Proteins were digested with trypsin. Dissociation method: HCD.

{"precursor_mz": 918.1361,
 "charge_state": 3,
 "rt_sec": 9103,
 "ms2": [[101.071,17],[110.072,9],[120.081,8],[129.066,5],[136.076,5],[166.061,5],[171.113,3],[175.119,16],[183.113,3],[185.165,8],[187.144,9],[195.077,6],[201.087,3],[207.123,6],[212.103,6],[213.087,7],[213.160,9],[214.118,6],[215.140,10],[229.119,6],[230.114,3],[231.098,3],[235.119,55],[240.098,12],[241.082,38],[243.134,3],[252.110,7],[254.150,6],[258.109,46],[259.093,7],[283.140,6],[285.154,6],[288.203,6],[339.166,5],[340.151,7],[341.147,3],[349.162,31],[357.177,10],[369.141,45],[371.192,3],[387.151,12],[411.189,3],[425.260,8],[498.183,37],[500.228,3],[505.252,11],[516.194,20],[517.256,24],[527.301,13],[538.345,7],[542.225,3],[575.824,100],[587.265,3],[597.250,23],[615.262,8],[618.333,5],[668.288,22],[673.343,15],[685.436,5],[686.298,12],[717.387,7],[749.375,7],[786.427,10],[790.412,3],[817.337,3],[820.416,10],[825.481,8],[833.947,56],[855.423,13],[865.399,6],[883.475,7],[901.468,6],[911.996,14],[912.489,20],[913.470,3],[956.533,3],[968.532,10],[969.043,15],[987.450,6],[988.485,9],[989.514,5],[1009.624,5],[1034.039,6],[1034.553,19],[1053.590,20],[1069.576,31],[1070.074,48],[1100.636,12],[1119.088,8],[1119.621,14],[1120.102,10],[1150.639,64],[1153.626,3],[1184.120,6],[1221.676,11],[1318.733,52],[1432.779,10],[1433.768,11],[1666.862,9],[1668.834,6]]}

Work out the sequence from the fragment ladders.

A neutral mass of 2751.386 Da follows from the precursor at m/z 918.1361 with charge 3+.

y ladder (C-terminus first), start = water + proton (19.018):
y1 175.119: +156.101 = R
y2 288.203: +113.084 = L/I
y3 425.260: +137.057 = H
y4 538.345: +113.085 = L/I
y ion 956.533: +418.188 = residues left unassigned
y ion 1053.590: +97.057 = P
y ion 1150.639: +97.049 = P
y ion 1221.676: +71.037 = A
y ion 1318.733: +97.057 = P
y ion 1432.779: +114.046 = N
Mass difference, last y ion to MH+: 1319.61 = residues left unassigned

b series, read from the N-terminus, starting from a proton (1.007):
b2 259.093: +258.086 = tentatively E + E
b3 387.151: +128.058 = Q
b4 516.194: +129.043 = E
b5 615.262: +99.068 = V
b6 686.298: +71.036 = A
b7 817.337: +131.039 = M
b9 987.450: +170.113 = a gap that may be A + V, or G + L/I (this step gives no order)

Given the precursor mass, the b ion at 987.450 and the y ion at 1432.779 break bonds that are 333.17 apart: residues left unassigned

Sequence with mass gaps: <gap 258.086>QEVAM<gap 170.113><gap 333.17>NPAPP<gap 418.188>LHLR. Mass does not tell L from I, so L stands for either.

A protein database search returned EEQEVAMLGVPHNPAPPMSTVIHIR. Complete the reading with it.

258.086: EE, 258.085 by calculation
170.113: LG, 170.106 by calculation
333.17: VPH, 333.180 by calculation
418.188: MSTV, 418.189 by calculation
Total: 2751.384 Da calculated, 2751.386 Da from the precursor.

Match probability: 0.99
Annotated peaks:
imm. Q	101.07
imm. H	110.07
int. VA	171.11
y1	175.12
int. VI-CO	185.17
int. PH-CO	207.12
int. NP	212.10
int. VI	213.16
int. EV	229.12
int. EQ-CO	230.11
a2	231.10
int. PH	235.12
int. EQ-H2O	240.10
b2-H2O	241.08
int. HN	252.11
int. GVP	254.15
int. EQ	258.11
b2	259.09
int. NPA	283.14
y2	288.20
int. QEV-H2O	339.17
int. PHN	349.16
int. QEV	357.18
b3-H2O	369.14
b3	387.15
y3	425.26
b4-H2O	498.18
b4	516.19
y9++	527.30
y4	538.35
y10++	575.82
a5	587.27
b5-H2O	597.25
b5	615.26
b6-H2O	668.29
b6	686.30
b7	817.34
y15++	833.95
y16++	883.48
y17++	912.00
y17++ iso1	912.49
y8	956.53
y18++	968.53
b9	987.45
y19++	1034.04
y9	1053.59
y20++	1069.58
y20++ iso1	1070.07
y10	1150.64
y11	1221.68
y12	1318.73
y13	1432.78
y15	1666.86